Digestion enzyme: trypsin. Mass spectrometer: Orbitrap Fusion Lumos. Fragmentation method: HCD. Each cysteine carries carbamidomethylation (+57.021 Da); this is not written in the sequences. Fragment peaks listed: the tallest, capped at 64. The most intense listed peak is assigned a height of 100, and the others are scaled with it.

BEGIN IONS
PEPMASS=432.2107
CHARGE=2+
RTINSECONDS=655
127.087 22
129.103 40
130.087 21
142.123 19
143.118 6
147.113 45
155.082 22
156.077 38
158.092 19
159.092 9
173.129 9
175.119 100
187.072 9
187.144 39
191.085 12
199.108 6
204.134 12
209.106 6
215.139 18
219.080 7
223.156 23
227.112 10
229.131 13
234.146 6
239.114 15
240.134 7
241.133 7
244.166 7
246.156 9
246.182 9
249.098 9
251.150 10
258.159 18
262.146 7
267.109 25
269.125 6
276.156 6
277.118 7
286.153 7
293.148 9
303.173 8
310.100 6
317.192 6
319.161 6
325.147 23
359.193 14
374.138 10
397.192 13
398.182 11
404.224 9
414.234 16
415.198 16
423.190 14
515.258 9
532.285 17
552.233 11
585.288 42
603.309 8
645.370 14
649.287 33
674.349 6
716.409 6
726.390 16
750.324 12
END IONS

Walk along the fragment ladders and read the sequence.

At charge 2+, a precursor m/z of 432.2107 gives a neutral mass of 862.407 Da.

y series from the C-terminal end, starting value H2O + H+ (19.018):
y1 147.113: +128.095 = K
y2 276.156: +129.043 = E
y3 423.190: +147.034 = M(+15.99)
y4 552.233: +129.043 = E
y5 649.287: +97.054 = P
Last y ion to whole peptide (MH+): 214.13 = maybe L/I + T; order not shown

That gives {214.13}PEM[Oxidation]EK; these steps do not settle the rest.

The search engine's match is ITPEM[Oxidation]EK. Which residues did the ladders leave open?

IT weighs 214.132, for the gap of 214.13.
Whole peptide: calculated 862.411 Da, measured 862.407.

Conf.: highly likely
Labelled peaks: 147.113 is y1; 585.288 is y5-CH4SO; 129.103 is y1-H2O; 187.144 is a2; 649.287 is y5; 325.147 is y5++; 130.087 is y1-NH3; 215.139 is b2; 359.193 is y3-CH4SO; 423.190 is y3; 552.233 is y4; 374.138 is internal-PEM[Oxidation]; 293.148 is y5-CH4SO++; 276.156 is y2
Probably co-isolated: M[Oxidation]ALQTQR, 2+, precursor 432.22. Ions: 175.119 is y1; 219.080 is b2; 404.224 is y3; 532.285 is y4; 645.370 is y5; 716.409 is y6